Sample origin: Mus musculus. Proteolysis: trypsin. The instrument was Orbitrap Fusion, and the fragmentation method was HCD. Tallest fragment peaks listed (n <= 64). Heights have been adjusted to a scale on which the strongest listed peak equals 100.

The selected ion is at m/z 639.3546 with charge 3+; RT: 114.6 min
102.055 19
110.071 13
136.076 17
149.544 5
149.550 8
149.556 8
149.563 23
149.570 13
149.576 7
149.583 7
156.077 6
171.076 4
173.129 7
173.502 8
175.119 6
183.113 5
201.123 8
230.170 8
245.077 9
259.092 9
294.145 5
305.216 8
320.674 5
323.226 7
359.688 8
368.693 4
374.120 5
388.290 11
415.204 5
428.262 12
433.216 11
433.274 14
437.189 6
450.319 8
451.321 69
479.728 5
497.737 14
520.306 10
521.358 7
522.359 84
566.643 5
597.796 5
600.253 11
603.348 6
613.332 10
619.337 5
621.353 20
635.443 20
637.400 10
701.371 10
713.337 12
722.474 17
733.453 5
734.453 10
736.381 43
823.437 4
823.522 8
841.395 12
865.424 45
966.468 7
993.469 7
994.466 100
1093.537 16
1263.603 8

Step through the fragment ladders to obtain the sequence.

Since the precursor at m/z 639.3546 has charge 3+, its neutral mass is 1915.042 Da.

The y series goes from the C-terminus, and its starting value is water plus a proton (19.018):
y1 451.321: +432.303 = K(+304.21)
y2 522.359: +71.038 = A
y3 635.443: +113.084 = L/I
y4 722.474: +87.031 = S
y5 823.522: +101.048 = T
Delta mass, final y ion to intact peptide (MH+): 1092.53 = a gap, not read here

b ladder, read from the N-terminal end, beginning with a proton (1.007):
b1 433.274: +432.267 = Q with the terminal +304.21
b2 520.306: +87.032 = S
b3 621.353: +101.047 = T
b4 736.381: +115.028 = D
b5 865.424: +129.043 = E
b6 994.466: +129.042 = E
b7 1093.537: +99.071 = V

Sequence matched: (tmtpro)-QSTDEEVTSLAK(tmtpro) (theoretical mass 1915.040 Da). Telling L from I takes more than these masses.

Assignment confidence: high, 99%
Peak labels:
y_1	451.321
y_2	522.359
y_3	635.443
y_4	722.474
y_5	823.522
b_1	433.274
b_2	520.306
b_3	621.353
b_4	736.381
b_5	865.424
b_6	994.466
b_7	1093.537
b_3-H2O	603.348
b_9-H2O	1263.603
a_6	966.468
VT-CO internal	173.129
VT-H2O internal	183.113
VT internal	201.123
DE internal	245.077
EE internal	259.092
DEE internal	374.120
imm E	102.055
whole tag	305.216